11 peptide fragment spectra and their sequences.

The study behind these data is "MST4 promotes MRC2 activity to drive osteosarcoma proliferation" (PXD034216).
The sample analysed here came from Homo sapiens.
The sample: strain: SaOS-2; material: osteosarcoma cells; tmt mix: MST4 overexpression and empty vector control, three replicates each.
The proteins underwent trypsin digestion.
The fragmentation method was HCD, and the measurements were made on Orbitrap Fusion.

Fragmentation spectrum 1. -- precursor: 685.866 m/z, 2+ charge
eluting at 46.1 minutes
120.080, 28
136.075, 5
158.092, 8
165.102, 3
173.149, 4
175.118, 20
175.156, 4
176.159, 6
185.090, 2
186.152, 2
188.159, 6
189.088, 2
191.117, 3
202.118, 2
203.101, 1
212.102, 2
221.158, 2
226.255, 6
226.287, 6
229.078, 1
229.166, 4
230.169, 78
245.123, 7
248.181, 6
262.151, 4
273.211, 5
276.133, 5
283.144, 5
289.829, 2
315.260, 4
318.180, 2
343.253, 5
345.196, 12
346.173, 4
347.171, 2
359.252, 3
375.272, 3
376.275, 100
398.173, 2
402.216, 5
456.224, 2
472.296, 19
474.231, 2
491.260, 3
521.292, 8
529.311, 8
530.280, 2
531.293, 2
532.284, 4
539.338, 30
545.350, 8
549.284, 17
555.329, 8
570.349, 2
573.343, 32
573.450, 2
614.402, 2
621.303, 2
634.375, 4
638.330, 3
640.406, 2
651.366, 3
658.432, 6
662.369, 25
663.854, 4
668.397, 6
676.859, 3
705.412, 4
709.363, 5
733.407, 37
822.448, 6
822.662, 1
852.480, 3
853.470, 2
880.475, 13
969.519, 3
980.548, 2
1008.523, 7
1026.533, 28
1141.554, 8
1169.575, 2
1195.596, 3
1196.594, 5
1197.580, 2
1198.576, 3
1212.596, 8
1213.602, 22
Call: [+229.1629]-DGFLAFQTSR [very high]
Chemical formula: C59[13C]4H96N15[15N]O18
Backbone bonds with an ion: 9 of 9
Protein match: Trafficking protein particle complex subunit 1 (TRAPPC1, Q9Y5R8)
Identified fragments:
230.169,cleaved tag
733.407,b5
1026.533,y9
120.080,immonium F
662.369,b4
175.118,y1
549.284,b3
880.475,b6
345.196,b1
158.092,y1-NH3
521.292,a3
245.123,y2-NH3
1008.523,b7
822.448,y7
402.216,b2
709.363,y6
1196.594,b9
634.375,a4
705.412,a5
346.173,y3-NH3
262.151,y2
852.480,a6
638.330,y5
676.859,prec-H2O++
491.260,y4
969.519,y8
318.180,internal GFL
474.231,y4-NH3
621.303,y5-NH3
347.171,internal AFQ

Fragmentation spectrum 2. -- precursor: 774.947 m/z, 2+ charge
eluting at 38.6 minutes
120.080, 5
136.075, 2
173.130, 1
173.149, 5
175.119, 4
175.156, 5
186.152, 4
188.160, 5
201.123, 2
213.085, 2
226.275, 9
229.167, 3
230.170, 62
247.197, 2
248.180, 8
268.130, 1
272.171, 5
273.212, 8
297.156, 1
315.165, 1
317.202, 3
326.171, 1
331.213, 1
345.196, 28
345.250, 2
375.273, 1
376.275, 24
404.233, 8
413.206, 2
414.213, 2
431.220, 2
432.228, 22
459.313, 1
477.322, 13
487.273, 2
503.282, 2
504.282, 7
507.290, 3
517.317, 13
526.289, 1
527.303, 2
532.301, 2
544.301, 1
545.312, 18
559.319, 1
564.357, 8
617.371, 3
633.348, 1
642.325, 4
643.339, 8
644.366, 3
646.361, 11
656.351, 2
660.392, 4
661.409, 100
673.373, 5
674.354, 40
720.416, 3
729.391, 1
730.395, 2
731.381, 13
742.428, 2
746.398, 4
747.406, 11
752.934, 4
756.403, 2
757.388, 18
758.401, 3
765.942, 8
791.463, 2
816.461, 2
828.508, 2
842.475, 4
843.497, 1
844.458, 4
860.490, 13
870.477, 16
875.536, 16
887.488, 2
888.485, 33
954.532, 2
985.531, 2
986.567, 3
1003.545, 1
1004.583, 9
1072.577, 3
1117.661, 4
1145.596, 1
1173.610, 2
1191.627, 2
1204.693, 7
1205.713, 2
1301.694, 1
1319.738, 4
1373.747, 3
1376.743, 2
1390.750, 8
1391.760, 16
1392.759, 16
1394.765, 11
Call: [+229.1629]-DSLETLPSTK[+229.1629] [very high]
Chemical formula: C62[13C]8H119N13[15N]2O23
Backbone bonds with an ion: 8 of 9
Protein match: Nucleosome-remodeling factor subunit BPTF (BPTF, Q12830)
Identified fragments:
661.409,y4
230.170,cleaved tag
674.354,b4
888.485,b6
345.196,b1
376.275,y1
432.228,b2
757.388,b5-H2O
545.312,b3
870.477,b6-H2O
875.536,y6
517.317,a3
860.490,a6
477.322,y2
646.361,a4
1004.583,y7
765.942,prec-H2O++
404.233,a2
564.357,y3
1204.693,y9
1117.661,y8
1072.577,b8
986.567,y7-H2O
317.202,a1
527.303,b3-H2O
414.213,b2-H2O
201.123,internal SL
656.351,b4-H2O
1173.610,b9
985.531,b7
459.313,y2-H2O

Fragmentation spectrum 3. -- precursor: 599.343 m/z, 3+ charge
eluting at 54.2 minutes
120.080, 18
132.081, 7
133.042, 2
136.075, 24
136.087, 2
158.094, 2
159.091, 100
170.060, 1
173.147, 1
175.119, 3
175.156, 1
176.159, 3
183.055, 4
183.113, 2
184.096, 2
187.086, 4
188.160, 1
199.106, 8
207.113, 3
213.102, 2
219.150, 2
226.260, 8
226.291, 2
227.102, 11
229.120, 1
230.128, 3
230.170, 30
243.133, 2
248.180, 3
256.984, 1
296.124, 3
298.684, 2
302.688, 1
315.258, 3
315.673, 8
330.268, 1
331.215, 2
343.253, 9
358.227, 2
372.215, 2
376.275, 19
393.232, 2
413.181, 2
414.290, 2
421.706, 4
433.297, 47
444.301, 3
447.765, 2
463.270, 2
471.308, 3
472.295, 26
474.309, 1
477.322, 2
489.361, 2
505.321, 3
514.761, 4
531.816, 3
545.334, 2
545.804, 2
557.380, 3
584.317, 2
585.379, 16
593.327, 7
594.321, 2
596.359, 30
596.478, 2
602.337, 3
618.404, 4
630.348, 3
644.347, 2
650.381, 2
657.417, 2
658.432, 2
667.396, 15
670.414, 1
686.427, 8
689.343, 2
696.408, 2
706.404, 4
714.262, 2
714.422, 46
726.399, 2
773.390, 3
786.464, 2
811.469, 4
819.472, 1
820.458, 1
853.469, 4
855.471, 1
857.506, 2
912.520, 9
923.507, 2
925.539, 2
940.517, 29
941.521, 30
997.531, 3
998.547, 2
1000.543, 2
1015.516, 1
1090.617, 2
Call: [+229.1629]-REDLISFLC[+57.0215]GK[+229.1629] [very high]
Chemical formula: C74[13C]8H136N18[15N]2O22S
Backbone bonds with an ion: 8 of 10
Identified fragments:
433.297,y2
230.170,cleaved tag
941.521,y6 iso1
940.517,y6
376.275,y1
120.080,immonium F
315.673,b3++
593.327,y3
706.404,y4
853.469,y5
630.348,b3
602.337,a3
372.215,b4++
133.042,immonium C(cam)
925.539,b6-H2O
1090.617,b7
545.804,b7++
726.399,b4-NH3
463.270,b6-H2O++

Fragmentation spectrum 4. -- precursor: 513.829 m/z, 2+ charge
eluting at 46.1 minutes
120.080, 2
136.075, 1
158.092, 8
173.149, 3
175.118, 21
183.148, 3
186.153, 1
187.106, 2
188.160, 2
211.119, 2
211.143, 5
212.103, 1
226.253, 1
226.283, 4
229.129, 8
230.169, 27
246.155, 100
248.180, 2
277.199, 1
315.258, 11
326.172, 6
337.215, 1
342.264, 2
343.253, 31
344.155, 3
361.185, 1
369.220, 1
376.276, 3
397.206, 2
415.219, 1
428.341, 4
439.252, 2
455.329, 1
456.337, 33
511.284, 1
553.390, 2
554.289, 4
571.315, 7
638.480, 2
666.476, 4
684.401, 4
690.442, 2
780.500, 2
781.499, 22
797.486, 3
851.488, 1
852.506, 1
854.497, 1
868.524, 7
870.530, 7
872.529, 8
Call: [+229.1629]-LLPLDAR [very high]
Chemical formula: C44[13C]4H84N11[15N]O12
Backbone bonds with an ion: 6 of 6
Protein match: ATPase family gene 2 protein homolog B (AFG2B, Q9BVQ7)
Identified fragments:
246.155,y2
456.337,b2
343.253,b1
230.169,cleaved tag
781.499,b5
175.118,y1
315.258,a1
158.092,y1-NH3
229.129,y2-NH3
571.315,y5
326.172,internal PLD
211.143,internal LP
666.476,b4
428.341,a2
684.401,y6
554.289,y5-NH3
183.148,internal LP-CO
344.155,y3-NH3
439.252,internal LPLD
397.206,internal PLDA
553.390,b3
638.480,a4
361.185,y3

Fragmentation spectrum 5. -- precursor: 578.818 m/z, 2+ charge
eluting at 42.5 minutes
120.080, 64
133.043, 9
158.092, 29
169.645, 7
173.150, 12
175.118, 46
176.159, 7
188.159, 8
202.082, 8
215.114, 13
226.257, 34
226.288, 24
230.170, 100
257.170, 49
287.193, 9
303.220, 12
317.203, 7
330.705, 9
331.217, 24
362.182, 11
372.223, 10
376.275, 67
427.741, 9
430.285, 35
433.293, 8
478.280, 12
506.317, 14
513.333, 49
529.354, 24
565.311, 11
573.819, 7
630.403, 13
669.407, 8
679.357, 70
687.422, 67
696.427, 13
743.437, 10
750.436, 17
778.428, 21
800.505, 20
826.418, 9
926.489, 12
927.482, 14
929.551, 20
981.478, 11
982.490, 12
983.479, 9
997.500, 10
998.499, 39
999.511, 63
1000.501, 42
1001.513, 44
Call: [+229.1629]-TFSNVFGR [very high]
Chemical formula: C50[13C]4H82N13[15N]O14
Backbone bonds with an ion: 6 of 7
Protein match: Lysine-specific demethylase 3B (KDM3B, Q7LBC6)
Identified fragments:
230.170,cleaved tag
679.357,b4
120.080,immonium F
175.118,y1
158.092,y1-NH3
331.217,b1
778.428,b5
750.436,a5
215.114,y2-NH3
478.280,b2
303.220,a1
362.182,y3-NH3
565.311,b3
826.418,y7

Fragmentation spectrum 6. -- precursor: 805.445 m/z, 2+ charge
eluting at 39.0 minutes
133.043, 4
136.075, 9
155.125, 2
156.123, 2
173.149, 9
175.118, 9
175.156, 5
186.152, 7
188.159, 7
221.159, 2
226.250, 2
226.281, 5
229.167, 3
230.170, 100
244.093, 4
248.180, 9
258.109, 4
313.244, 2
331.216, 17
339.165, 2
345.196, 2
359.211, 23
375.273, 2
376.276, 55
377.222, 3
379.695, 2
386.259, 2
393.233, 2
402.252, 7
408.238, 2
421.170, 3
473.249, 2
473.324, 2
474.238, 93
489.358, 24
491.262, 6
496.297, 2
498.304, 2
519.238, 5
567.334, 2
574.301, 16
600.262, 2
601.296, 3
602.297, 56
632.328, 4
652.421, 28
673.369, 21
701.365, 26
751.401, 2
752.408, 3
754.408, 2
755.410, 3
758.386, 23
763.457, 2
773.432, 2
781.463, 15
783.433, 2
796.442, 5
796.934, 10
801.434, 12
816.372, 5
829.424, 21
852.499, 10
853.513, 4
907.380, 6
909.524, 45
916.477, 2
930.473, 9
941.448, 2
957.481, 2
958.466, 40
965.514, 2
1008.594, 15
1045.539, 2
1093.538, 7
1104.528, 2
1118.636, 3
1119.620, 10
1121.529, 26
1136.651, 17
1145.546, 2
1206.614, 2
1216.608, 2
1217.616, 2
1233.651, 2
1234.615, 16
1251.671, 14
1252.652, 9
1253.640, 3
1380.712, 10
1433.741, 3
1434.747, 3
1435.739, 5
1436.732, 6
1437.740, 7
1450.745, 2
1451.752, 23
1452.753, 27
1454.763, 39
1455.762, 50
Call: [+229.1629]-EDQVGAEYLK[+229.1629] [very high]
Chemical formula: C66[13C]8H118N14[15N]2O23
Backbone bonds with an ion: 9 of 9
Protein match: RING finger protein unkempt homolog (UNK, Q9C0B0)
Identified fragments:
230.170,cleaved tag
474.238,b2
602.297,b3
376.276,y1
909.524,y6
958.466,b7
652.421,y3
1121.529,b8
701.365,b4
489.358,y2
359.211,b1
758.386,b5
673.369,a4
829.424,b6
1136.651,y8
331.216,a1
1234.615,b9
574.301,a3
781.463,y4
1008.594,y7
1251.671,y9
801.434,a6
796.934,prec-NH3++
1119.620,y8-NH3
852.499,y5
136.075,immonium Y
930.473,a7
1093.538,a8
796.442,prec-H2O++
244.093,internal DQ
258.109,internal GAE
1118.636,y8-H2O
421.170,internal GAEY
1206.614,a9
763.457,y4-H2O
1217.616,b9-H2O iso1
1216.608,b9-H2O

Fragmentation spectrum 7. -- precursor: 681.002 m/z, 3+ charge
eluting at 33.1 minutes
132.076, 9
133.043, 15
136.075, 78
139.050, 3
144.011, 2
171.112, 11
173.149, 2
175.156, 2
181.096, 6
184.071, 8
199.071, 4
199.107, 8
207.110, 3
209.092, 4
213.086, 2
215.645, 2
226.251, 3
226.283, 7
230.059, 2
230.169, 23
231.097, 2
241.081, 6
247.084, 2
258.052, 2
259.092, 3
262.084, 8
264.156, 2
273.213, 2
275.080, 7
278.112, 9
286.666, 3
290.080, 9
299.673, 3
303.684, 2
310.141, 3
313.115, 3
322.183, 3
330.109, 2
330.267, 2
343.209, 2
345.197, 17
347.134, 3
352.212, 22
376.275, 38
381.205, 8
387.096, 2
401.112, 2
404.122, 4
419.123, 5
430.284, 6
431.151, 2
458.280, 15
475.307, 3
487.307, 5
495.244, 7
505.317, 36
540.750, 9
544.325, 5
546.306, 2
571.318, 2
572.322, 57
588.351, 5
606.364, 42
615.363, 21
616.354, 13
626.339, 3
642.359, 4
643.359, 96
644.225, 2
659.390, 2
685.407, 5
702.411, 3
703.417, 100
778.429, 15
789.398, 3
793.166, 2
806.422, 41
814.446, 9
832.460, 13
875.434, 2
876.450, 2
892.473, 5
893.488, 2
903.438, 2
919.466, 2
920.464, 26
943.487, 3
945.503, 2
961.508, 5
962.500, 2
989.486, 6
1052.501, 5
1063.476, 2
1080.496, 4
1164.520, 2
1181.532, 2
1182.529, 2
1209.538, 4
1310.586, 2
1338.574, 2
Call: [+229.1629]-DINAYNC[+57.0215]EEPTEK[+229.1629] [very high]
Chemical formula: C81[13C]8H139N19[15N]2O31S
Backbone bonds with an ion: 12 of 12
Protein match: Peroxiredoxin-6 (PRDX6, P30041)
Identified fragments:
703.417,y4
643.359,b4
136.075,immonium Y
572.322,b3
606.364,y3
806.422,b5
376.275,y1
505.317,y2
920.464,b6
230.169,cleaved tag
352.212,y4++
615.363,a4
345.197,b1
133.043,immonium C(cam)
458.280,b2
778.429,a5
832.460,y5
171.112,internal PT-CO
278.112,internal YN
814.446,y5-H2O
290.080,internal C[+57.0215]E
262.084,internal C[+57.0215]E-CO
199.107,internal PT
275.080,internal NC[+57.0215]
430.284,a2
241.081,internal EE-H2O
181.096,internal PT-H2O
685.407,y4-H2O
487.307,y2-H2O
544.325,a3
419.123,internal C[+57.0215]EE
892.473,a6
588.351,y3-H2O
961.508,y6
1052.501,a7
1209.538,b8
1080.496,b7
404.122,internal NC[+57.0215]E
626.339,b4-NH3
789.398,b5-NH3
943.487,y6-H2O
259.092,internal EE
231.097,internal TE
903.438,b6-NH3
343.209,y4-H2O++
1338.574,b9
401.112,internal C[+57.0215]EE-H2O
1310.586,a9
213.086,internal TE-H2O
247.084,internal NC[+57.0215]-CO
303.684,y3++
1063.476,b7-NH3

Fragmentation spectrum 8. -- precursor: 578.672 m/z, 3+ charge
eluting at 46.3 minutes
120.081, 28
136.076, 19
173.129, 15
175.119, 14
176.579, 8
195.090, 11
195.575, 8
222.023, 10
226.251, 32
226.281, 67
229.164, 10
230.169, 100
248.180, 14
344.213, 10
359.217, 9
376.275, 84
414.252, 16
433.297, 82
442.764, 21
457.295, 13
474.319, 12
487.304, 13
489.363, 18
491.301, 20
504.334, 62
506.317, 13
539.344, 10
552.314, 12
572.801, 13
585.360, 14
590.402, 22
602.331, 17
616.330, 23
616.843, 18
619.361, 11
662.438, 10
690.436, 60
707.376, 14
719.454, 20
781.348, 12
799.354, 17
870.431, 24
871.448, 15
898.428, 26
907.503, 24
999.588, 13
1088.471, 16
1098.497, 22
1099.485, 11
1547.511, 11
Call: [+229.1629]-YLAIHGMETLK[+229.1629] [very high]
Chemical formula: C74[13C]8H134N16[15N]2O20S
Backbone bonds with an ion: 8 of 10
Protein match: Zinc finger protein 346 (ZNF346, Q9UL40)
Identified fragments:
230.169,cleaved tag
376.275,y1
690.436,b4
907.503,y6
590.402,y3
442.764,b6++
719.454,y4
136.076,immonium Y
489.363,y2
414.252,b5++
506.317,b2
572.801,b8++
662.438,a4

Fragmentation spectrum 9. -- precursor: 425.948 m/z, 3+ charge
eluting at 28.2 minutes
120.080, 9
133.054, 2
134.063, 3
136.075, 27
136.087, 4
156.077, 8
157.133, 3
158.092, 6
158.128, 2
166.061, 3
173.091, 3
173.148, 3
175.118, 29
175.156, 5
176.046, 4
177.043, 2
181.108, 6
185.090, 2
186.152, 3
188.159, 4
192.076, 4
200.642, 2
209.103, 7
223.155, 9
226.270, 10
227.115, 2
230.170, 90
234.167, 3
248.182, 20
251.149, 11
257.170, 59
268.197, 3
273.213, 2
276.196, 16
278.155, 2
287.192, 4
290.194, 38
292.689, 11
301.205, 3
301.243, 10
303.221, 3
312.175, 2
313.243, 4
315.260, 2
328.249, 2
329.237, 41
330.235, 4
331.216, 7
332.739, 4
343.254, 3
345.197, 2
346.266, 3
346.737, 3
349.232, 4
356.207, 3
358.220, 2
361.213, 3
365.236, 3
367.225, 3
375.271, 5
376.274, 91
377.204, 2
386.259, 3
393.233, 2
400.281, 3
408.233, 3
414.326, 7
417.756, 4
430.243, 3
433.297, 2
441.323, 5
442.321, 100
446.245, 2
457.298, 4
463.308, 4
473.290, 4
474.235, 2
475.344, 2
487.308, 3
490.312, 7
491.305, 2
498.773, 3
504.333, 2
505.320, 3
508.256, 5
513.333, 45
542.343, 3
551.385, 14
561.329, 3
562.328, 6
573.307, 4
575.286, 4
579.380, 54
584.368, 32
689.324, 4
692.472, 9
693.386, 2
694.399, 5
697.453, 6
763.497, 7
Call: [+229.1629]-VLHLAHK[+229.1629] [very high]
Chemical formula: C54[13C]8H104N14[15N]2O12
Backbone bonds with an ion: 6 of 6
Protein match: Geranylgeranyl transferase type-2 subunit alpha (RABGGTA, Q92696)
Identified fragments:
442.321,b2
376.274,y1
230.170,cleaved tag
257.170,y2++
579.380,b3
513.333,y2
329.237,b1
290.194,b3++
584.368,y3
551.385,a3
292.689,y3++
251.149,internal LH
301.243,a1
223.155,internal LH-CO
209.103,internal AH
763.497,b5
414.326,a2
697.453,y4
181.108,internal AH-CO
349.232,y4++
417.756,y5++
346.737,b4++

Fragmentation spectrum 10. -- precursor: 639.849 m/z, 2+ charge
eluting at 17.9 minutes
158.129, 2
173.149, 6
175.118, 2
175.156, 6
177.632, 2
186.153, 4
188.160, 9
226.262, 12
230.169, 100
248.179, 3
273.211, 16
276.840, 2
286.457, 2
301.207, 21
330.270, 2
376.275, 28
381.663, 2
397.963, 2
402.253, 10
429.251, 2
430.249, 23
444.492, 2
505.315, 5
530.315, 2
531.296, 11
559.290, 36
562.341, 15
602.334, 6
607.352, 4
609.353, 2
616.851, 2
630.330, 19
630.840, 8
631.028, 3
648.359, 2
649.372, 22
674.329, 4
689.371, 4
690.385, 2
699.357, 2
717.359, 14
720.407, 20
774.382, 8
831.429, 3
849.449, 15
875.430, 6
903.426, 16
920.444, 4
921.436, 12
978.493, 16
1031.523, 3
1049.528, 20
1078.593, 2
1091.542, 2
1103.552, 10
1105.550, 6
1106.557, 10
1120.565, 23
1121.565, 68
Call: [+229.1629]-AEEASGEK[+229.1629] [very high]
Chemical formula: C48[13C]8H93N11[15N]2O20
Backbone bonds with an ion: 7 of 7
Protein match: Zinc finger protein 668 (ZNF668, Q96K58)
Identified fragments:
230.169,cleaved tag
559.290,b3
376.275,y1
430.249,b2
649.372,y4
301.207,b1
720.407,y5
630.330,b4
903.426,b7
273.211,a1
978.493,y7
562.341,y3
849.449,y6
717.359,b5
531.296,a3
402.253,a2
630.840,prec-H2O++
774.382,b6
875.430,a7
602.334,a4
505.315,y2

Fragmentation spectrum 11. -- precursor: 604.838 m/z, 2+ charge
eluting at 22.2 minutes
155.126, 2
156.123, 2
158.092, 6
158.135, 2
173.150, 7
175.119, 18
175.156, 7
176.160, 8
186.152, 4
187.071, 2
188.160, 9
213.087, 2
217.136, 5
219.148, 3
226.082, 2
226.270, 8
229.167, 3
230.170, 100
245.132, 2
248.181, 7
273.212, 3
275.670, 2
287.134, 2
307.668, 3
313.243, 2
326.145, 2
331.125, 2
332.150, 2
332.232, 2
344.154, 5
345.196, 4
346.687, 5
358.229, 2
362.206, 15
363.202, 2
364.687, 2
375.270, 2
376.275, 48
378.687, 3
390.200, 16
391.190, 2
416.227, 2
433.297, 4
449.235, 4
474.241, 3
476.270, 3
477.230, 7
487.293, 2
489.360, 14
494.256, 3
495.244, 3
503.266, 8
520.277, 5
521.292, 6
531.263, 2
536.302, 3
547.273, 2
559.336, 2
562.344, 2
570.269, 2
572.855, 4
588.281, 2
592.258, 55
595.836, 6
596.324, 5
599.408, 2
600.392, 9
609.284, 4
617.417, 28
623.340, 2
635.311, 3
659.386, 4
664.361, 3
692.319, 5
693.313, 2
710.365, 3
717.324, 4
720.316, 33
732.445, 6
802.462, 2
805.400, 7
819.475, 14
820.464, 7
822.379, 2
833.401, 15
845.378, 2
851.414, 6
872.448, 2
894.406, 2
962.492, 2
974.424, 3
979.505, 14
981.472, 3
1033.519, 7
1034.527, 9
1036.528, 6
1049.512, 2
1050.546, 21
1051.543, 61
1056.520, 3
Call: [+229.1629]-C[+57.0215]SDAGLK[+229.1629] [high]
Chemical formula: C45[13C]8H91N11[15N]2O16S
Backbone bonds with an ion: 5 of 6
Protein match: Very large A-kinase anchor protein (CRYBG3, Q68DQ2)
Identified fragments:
230.170,cleaved tag
592.258,b3
376.275,y1
720.316,b5
617.417,y4
390.200,b1
833.401,b6
362.206,a1
489.360,y2
819.475,y6
600.392,y4-NH3
477.230,b2
595.836,prec-H2O++
732.445,y5
692.319,a5
596.324,prec-NH3++
449.235,a2
331.125,internal SDAG
599.408,y4-H2O